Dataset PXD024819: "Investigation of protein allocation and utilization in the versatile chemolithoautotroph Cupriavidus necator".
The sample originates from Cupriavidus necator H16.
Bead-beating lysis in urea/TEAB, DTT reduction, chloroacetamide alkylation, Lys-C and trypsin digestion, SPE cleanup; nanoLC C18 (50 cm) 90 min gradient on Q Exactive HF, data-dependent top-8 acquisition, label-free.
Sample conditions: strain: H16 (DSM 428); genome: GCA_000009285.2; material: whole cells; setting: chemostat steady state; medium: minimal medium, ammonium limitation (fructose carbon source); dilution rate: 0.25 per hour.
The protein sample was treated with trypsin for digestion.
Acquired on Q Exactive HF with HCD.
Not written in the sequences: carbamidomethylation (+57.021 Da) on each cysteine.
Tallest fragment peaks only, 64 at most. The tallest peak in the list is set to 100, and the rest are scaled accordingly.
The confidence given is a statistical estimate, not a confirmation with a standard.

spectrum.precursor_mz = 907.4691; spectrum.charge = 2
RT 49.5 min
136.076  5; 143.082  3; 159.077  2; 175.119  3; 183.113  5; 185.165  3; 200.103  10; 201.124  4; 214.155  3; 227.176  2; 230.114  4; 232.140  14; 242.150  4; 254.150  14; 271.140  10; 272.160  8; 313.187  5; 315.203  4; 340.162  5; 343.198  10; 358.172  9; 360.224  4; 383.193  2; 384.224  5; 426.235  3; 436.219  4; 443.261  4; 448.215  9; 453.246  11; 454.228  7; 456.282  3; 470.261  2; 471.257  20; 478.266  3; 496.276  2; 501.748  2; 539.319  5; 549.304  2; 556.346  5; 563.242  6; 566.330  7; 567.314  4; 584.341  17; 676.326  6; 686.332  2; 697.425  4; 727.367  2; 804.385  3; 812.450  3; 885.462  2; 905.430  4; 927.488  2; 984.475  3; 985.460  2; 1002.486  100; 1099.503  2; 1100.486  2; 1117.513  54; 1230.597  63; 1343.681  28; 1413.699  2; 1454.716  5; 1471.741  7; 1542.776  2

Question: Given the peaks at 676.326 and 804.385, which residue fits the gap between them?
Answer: The gap comes to 128.059. The residue that fits is glutamine (Q), residue mass 128.059.

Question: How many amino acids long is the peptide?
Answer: 17 residues long.

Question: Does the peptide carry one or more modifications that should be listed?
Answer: Negative.

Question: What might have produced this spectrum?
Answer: {"LSAAQIIDPTQLDTDGR": 0.99}

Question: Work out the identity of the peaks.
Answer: {"143.08": "internal-AA", "159.08": "internal-SA", "175.12": "y1", "183.11": "b2-H2O", "200.10": "internal-AQ", "201.12": "b2", "214.16": "internal-QI-CO", "227.18": "internal-II", "230.11": "internal-TQ", "232.14": "y2", "242.15": "internal-QI", "254.15": "b3-H2O", "271.14": "internal-AAQ", "272.16": "b3", "313.19": "internal-AQI", "315.20": "a4", "343.20": "b4", "358.17": "internal-SAAQ", "384.22": "internal-AAQI", "443.26": "a5", "448.22": "y4", "453.25": "b5-H2O", "454.23": "b5-NH3", "470.26": "internal-QIID", "471.26": "b5", "501.75": "y9++", "556.35": "a6", "563.24": "y5", "566.33": "b6-H2O", "567.31": "b6-NH3", "584.34": "b6", "676.33": "y6", "697.43": "b7", "727.37": "y13-H2O++", "804.39": "y7", "812.45": "b8", "905.43": "y8", "984.48": "y9-H2O", "985.46": "y9-NH3", "1002.49": "y9", "1099.50": "y10-H2O", "1100.49": "y10-NH3", "1117.51": "y10", "1230.60": "y11", "1343.68": "y12", "1454.72": "y13-NH3", "1471.74": "y13", "1542.78": "y14"}